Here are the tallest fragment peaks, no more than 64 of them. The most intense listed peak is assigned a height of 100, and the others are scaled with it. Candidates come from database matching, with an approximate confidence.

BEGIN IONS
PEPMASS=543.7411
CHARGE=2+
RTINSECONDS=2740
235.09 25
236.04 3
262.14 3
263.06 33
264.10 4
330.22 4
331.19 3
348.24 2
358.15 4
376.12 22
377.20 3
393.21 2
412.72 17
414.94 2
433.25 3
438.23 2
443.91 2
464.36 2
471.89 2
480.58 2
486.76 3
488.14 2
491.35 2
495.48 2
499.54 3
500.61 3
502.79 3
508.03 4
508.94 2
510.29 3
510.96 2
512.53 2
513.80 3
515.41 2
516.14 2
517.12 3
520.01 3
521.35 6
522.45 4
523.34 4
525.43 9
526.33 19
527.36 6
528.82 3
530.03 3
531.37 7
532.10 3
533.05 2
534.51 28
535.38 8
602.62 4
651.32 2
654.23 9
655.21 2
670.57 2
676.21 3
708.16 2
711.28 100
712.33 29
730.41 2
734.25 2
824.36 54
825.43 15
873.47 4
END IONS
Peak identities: 235.09 is a2 | 262.14 is y2 | 263.06 is b2 | 348.24 is a3 | 376.12 is y3 or b3 | 412.72 is y7^2 | 433.25 is b4 | 534.51 is precursor-H2O^2 | 654.23 is y5 | 655.21 is y5 13C | 711.28 is y6 | 712.33 is y6 13C | 824.36 is y7 | 825.43 is y7 13C
Best hit: DFIGDYNDK
ID confidence: confident, 98%
Formula: C48H67N11O18; Theoretical neutral mass: 1085.4666 Da; Mass error: +1.0 ppm; Share of listed intensity explained: 66%; Bonds covered: 4 of 8; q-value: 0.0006; Measured neutral mass: 1085.468 Da; Order taken from the database: D1-F2, D5-N7, D8-K9

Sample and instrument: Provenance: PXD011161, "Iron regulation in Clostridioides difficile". Sampled organism(s): Clostridioides difficile 050-P50-2011. Sample conditions: material: cells (cytoplasmic proteome); genotype: wild type; treatment: high iron; dose: 15 µM iron; time: exponential growth phase; medium: Clostridium difficile minimal medium (CDMM). Enzymatic digestion was performed using trypsin. Instrument: LTQ Orbitrap Elite (fragmentation by CID). Expect fragment mass errors of up to 0.5 m/z.